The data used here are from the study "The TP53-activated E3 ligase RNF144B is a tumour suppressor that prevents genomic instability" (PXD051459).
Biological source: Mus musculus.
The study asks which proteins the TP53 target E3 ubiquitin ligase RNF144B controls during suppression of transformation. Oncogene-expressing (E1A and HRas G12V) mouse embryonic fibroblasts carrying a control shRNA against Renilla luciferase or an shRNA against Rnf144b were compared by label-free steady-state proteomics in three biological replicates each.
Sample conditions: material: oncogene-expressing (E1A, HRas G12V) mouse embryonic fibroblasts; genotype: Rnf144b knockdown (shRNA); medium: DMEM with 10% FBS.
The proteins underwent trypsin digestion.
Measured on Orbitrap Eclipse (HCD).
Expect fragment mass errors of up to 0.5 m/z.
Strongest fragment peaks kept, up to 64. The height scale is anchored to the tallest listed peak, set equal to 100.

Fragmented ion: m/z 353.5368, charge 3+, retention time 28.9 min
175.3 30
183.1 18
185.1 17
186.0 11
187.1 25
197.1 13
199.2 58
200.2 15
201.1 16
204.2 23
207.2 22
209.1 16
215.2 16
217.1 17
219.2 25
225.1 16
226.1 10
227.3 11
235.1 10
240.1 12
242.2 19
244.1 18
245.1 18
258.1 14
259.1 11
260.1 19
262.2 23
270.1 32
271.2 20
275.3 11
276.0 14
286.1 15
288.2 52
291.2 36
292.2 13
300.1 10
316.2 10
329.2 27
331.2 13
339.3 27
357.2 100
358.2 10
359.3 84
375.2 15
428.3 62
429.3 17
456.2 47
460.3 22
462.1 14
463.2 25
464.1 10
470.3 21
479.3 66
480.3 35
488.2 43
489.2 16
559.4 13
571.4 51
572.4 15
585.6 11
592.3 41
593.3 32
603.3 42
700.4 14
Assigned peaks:
175.3: y1
288.2: y2
359.3: y3
488.2: y4
603.3: y5
357.2: b3
456.2: b4
571.4: b5
286.1: b5++
700.4: b6
339.3: b3-H2O
242.2: a2
329.2: a3
270.1: b2 or y2-H2O
358.2: b3 13C
489.2: y4 13C
572.4: b5 13C
First choice: RISVDEALR
Estimated confidence: 99%
Modifications: none
Molecular formula: C44H79N15O15
Calculated monoisotopic mass: 1057.5880 Da
Share of listed intensity explained: 39%
Cleavages seen: 6 of 8
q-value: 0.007
Species: Mus musculus
Neutral mass: 1057.589 Da
Order taken from the database: R1-S3